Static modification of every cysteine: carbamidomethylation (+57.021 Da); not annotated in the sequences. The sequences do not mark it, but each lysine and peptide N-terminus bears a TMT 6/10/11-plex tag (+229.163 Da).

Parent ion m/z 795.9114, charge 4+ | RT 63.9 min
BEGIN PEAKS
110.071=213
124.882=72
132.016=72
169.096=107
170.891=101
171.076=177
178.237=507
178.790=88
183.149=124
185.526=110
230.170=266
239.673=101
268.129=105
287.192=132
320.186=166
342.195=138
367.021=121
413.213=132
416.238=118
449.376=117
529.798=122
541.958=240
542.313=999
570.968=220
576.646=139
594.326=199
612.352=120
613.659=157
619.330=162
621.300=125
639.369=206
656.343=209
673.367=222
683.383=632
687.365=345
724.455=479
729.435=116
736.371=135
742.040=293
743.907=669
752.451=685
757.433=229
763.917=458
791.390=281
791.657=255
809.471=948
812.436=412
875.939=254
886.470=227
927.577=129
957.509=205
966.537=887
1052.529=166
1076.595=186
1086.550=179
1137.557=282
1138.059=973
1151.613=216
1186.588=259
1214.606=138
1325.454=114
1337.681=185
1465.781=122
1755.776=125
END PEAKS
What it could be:
1) QDNKENWLHSQQQEAEQQAALAR (confident)
PTMs: only the fixed ones
Chemical formula: C129[13C]8H216N40[15N]2O45
Calculated mass: 3179.6114 Da
Error: +1.6 ppm
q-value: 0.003
Source protein: Calponin-homology (CH) domain-containing protein (SMTN, A0ABI7ZSC8)
Position in protein: 59-81
Species: Felis catus
Labelled peaks:
- imm. H, 110.071
- intact tag, 230.170
- b9^3, 541.958
- b10^3, 570.968
- b6^2, 594.326
- y6-NH3, 612.352
- b11^3, 613.659
- b12^3, 656.343
- b7^2, 687.365
- b14^3, 742.040
- b8^2, 743.907
- y7, 757.433
- prec-NH3^4, 791.657
- b9^2, 812.436
- y8, 886.470
- y9, 957.509
- y10, 1086.550
- y11, 1214.606

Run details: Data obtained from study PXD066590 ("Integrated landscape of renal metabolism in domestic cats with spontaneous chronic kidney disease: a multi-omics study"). Biological source: Felis catus. Recorded for this sample: material: kidney medulla. Digestion enzyme: trypsin. Instrument of acquisition: Orbitrap Fusion Lumos.